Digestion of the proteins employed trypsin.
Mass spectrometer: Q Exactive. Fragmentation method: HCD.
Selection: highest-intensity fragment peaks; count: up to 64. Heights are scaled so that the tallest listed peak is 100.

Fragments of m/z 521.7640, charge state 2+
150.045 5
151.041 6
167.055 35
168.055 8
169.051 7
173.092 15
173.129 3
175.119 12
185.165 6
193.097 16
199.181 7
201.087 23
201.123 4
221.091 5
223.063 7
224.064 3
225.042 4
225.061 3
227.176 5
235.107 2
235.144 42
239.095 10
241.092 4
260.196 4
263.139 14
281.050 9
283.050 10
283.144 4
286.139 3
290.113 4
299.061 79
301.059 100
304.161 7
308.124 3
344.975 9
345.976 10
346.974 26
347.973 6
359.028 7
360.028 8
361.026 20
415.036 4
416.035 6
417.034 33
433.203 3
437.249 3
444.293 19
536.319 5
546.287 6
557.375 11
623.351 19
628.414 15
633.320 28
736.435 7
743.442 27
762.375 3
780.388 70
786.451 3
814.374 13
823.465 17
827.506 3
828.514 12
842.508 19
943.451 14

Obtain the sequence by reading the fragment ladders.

The precursor, m/z 521.7640 with charge state 2+, has neutral mass 1041.513 Da.

y ions: C-terminus first, starting mass water plus a proton (19.018):
y1 175.119: +156.101 = R
y2 304.161: +129.042 = E
y3 433.203: +129.042 = E
y4 546.287: +113.084 = L/I
y5 633.320: +87.033 = S
y6 780.388: +147.068 = F
y7 943.451: +163.063 = Y
MH+ exceeds the last y ion by 99.07, corresponding to V

The peptide assignment is VYFSLEER, for which the calculated mass is 1041.513 Da. The masses do not tell L from I, so that choice is not read from the ladders.

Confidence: 0.99
Assignments:
  175.119 y1
  235.144 a2
  263.139 b2
  304.161 y2
  433.203 y3
  546.287 y4
  633.320 y5
  762.375 y6-H2O
  780.388 y6
  943.451 y7
Likely co-fragmented peptide: GYSLSVVYR, charge 2, m/z 522.28; its peaks: b2 221.091, b3 308.124, y3 437.249, y4 536.319, y5 623.351, y6 736.435, y7 823.465